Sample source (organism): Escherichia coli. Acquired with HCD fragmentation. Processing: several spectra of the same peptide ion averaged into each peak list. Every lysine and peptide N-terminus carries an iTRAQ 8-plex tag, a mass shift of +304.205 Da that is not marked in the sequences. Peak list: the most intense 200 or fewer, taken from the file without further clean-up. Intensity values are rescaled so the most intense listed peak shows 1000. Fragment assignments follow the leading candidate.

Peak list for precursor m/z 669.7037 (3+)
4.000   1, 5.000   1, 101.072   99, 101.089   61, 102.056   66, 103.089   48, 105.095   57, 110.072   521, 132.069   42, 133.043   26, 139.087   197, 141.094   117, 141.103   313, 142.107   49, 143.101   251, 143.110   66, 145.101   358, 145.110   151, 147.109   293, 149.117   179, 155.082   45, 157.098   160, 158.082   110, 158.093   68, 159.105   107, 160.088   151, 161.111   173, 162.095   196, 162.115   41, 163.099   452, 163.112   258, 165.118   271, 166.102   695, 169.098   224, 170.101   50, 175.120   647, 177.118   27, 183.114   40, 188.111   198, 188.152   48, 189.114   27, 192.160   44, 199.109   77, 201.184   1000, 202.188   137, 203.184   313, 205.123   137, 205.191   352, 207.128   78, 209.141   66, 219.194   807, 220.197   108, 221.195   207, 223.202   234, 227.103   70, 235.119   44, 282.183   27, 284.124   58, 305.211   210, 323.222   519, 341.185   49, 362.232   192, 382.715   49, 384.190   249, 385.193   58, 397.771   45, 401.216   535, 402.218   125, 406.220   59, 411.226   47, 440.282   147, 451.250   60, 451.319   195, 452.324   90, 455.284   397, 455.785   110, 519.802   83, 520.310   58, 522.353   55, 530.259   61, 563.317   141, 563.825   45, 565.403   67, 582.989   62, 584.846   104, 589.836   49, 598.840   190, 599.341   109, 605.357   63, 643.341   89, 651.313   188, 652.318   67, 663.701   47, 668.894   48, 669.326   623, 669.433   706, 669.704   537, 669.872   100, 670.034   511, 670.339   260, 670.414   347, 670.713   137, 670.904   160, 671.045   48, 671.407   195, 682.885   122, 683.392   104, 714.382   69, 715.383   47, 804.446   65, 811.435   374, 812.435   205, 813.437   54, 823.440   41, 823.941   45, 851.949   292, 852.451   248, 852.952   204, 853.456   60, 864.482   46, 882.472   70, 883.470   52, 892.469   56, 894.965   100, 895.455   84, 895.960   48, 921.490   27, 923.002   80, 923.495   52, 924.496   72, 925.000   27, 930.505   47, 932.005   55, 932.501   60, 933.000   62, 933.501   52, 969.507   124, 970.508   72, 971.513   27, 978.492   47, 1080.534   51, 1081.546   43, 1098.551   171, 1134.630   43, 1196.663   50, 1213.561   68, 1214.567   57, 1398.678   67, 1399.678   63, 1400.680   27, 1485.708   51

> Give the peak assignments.
175.120 = y1 +R; 401.216 = y3 +PE; 530.259 = y4 +E; 643.341 = y5 +L; 714.382 = y6 +A; 811.435 = y7 +P; 406.220 = y7(2+); 882.472 = y8 +A; 969.507 = y9 +S; 1098.551 = y10 +E; 1213.561 = y11 +D; 823.440 = y12(2+) +K; 362.232 = b1 +G; 397.771 = b2(2+) +K; 455.284 = b3(2+) +D; 519.802 = b4(2+) +E; 563.317 = b5(2+) +S; 1196.663 = b6 +A; 598.840 = b6(2+); 682.885 = b8(2+) +PA; 158.093 = y1-17; 384.190 = y3-17; 1080.534 = y10-18; 589.836 = b6-18(2+); 663.701 = p-18(3+); 669.704 = p(3+); 282.183 = int PAL; 411.226 = int PALE; 102.056 = E immonium; 305.211 = intact tag; 385.193 = y3-17 isotope; 402.218 = y3 isotope; 455.785 = b3(2+) isotope; 520.310 = b4(2+) isotope; 563.825 = b5(2+) isotope; 599.341 = b6(2+) isotope; 670.034 = p(3+) isotope; 683.392 = b8(2+) isotope; 715.383 = y6 isotope; 812.435 = y7 isotope; 813.437 = y7 2nd isotope; 823.941 = y12(2+) isotope; 883.470 = y8 isotope; 970.508 = y9 isotope; 971.513 = y9 2nd isotope; 1081.546 = y10-18 isotope; 1214.567 = y11 isotope

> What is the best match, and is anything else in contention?
GKDESAPALEPER (prob. 99%)

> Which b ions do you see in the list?
b1, b2, b3, b4, b5, b6 and b8.

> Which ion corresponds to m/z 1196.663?
The annotation at m/z 1196.663 is b6, which stands for the first 6 residues (GKDESA), charge 1+.

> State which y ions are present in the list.
y1, y3, y4, y5, y6, y7, y8, y9, y10, y11 and y12.